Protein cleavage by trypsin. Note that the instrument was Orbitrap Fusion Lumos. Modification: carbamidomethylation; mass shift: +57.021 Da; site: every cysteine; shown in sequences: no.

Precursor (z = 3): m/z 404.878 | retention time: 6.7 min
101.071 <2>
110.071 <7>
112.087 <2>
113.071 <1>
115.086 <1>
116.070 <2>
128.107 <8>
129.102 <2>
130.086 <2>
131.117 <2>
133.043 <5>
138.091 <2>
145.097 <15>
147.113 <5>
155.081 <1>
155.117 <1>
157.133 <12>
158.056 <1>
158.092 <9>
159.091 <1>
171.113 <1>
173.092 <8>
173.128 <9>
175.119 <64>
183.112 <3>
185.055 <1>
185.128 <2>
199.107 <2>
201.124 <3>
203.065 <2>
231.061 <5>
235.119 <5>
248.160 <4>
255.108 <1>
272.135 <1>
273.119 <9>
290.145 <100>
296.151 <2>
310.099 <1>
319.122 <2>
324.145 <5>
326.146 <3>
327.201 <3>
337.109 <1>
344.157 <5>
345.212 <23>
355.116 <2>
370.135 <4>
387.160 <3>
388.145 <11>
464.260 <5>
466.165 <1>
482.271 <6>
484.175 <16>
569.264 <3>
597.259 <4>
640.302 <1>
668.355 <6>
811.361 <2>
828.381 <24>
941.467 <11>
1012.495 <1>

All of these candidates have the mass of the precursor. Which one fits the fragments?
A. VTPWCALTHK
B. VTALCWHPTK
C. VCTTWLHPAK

B, namely VTALCWHPTK.

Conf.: 99%
Peak assignments: 110.071: imm H, 116.070: y_2-NH3 2+, 129.102: y_1-H2O, 130.086: y_1-NH3, 133.043: imm C(cam), 147.113: y_1, 159.091: imm W, 173.128: a_2, 183.112: b_2-H2O, 201.124: b_2, 248.160: y_2, 327.201: y_3-H2O, 345.212: y_3, 464.260: y_4-H2O, 482.271: y_4, 484.175: int. CWH, 597.259: int. LCWH, 668.355: y_5, 811.361: y_6-NH3, 828.381: y_6, 941.467: y_7, 1012.495: y_8